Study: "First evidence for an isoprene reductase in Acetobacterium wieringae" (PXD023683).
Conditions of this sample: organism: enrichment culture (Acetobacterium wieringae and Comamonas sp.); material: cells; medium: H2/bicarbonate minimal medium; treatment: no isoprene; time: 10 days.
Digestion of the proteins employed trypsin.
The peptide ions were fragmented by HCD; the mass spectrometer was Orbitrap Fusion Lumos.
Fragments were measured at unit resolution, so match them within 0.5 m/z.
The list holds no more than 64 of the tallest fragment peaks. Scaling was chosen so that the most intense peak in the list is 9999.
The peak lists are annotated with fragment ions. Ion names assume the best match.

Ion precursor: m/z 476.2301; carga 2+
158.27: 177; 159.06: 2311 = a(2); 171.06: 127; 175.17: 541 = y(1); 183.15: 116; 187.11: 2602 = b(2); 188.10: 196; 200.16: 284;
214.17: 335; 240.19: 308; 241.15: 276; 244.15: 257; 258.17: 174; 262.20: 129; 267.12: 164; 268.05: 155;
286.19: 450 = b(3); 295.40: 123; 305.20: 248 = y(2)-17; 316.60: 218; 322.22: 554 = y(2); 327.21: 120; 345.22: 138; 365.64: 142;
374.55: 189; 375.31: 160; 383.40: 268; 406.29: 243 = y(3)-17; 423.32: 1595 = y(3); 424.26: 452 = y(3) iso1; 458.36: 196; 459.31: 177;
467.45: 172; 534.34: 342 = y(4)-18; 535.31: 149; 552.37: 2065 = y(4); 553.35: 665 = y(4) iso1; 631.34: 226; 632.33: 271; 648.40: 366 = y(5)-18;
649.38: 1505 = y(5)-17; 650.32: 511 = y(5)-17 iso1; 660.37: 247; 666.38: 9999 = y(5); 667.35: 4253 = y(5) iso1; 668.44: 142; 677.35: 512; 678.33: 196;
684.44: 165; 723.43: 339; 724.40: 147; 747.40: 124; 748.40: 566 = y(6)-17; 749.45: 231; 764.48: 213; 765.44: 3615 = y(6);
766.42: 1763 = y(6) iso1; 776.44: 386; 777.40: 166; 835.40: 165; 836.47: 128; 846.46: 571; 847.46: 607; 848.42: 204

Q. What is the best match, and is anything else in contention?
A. DAVNETFR - 99%

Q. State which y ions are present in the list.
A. y1, y2, y3, y4, y5 and y6.

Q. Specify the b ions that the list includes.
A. b2 and b3.